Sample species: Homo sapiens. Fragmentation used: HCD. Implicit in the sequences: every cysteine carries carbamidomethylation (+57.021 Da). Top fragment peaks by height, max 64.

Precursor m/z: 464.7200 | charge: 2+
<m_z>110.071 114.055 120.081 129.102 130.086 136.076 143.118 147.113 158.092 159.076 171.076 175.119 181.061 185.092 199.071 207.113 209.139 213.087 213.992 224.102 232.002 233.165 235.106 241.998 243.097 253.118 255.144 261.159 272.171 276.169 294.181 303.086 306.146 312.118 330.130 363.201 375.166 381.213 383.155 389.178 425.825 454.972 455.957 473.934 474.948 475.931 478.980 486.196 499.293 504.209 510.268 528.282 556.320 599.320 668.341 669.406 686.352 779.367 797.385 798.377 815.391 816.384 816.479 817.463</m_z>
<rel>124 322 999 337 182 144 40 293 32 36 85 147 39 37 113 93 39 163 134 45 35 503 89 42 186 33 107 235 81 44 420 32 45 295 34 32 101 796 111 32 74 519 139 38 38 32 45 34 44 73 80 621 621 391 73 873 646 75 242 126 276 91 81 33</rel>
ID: (ac)-AESAFSFK (confidence 90%)
Modified residues: acetylation on the N-terminus
Chemical formula: C43H61N9O14
Precursor error: -9.0 ppm
Protein's organism: Homo sapiens
Matched peaks:
- b1, 114.055
- immonium F, 120.081
- y1-H2O, 129.102
- y1-NH3, 130.086
- y1, 147.113
- int(SA), 159.076
- int(FS-CO), 207.113
- int(FS), 235.106
- b2, 243.097
- y2-H2O, 276.169
- y2, 294.181
- int(SAF), 306.146
- b3-H2O, 312.118
- b3, 330.130
- y3-H2O, 363.201
- y3, 381.213
- b4-H2O, 383.155
- y4-H2O, 510.268
- y4, 528.282
- y5, 599.320
- y6-H2O, 668.341
- y6, 686.352
- y7-H2O, 797.385
- y7, 815.391